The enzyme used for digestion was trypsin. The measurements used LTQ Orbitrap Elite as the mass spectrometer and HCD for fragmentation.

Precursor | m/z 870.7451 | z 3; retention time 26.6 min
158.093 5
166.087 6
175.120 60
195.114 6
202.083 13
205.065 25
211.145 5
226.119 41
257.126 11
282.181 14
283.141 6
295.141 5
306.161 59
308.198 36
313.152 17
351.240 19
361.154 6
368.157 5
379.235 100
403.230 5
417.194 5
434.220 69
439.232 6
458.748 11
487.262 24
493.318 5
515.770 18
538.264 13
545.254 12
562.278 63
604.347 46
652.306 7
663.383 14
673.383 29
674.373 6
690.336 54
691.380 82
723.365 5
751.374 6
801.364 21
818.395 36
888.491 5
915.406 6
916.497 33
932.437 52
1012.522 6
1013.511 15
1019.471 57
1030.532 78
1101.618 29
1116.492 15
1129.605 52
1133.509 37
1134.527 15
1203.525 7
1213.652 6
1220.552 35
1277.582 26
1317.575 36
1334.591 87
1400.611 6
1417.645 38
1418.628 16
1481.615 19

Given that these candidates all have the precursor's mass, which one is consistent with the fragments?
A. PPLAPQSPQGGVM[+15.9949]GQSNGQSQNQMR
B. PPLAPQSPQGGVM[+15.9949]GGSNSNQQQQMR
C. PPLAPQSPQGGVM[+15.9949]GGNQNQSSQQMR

Answer: B, PPLAPQSPQGGVM[+15.9949]GGSNSNQQQQMR.

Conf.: firm, 99%
Ions assigned: 379.235 b4 | 1334.591 y12 | 691.380 b7 | 1030.532 b11 | 434.220 y3 | 562.278 y4 | 175.120 y1 | 306.161 y2 | 1019.471 y8 | 690.336 y5 | 932.437 y7 | 1129.605 b12 | 604.347 b6 | 226.119 internal-PQ | 1133.509 y9 | 1317.575 y12-NH3 | 308.198 b3 | 818.395 y6 | 1220.552 y10 | 916.497 b9 | 205.065 internal-M[+15.9949]G | 801.364 y6-NH3 | 1481.615 y13 | 351.240 a4 | 313.152 internal-PQS | 1116.492 y21^2 | 1013.511 b11-NH3 | 282.181 internal-PLA | 663.383 a7 | 538.264 internal-PQSPQ | 202.083 internal-SN | 545.254 y4-NH3 | 257.126 internal-QQ | 1203.525 y10-NH3 | 195.114 b2 | 361.154 internal-GGVM[+15.9949] | 439.232 internal-PQGGV | 283.141 internal-PQG | 915.406 y7-NH3 | 1012.522 b11-H2O | 158.093 y1-NH3 | 211.145 internal-PL | 888.491 a9 | 417.194 y3-NH3 | 295.141 internal-PQS-H2O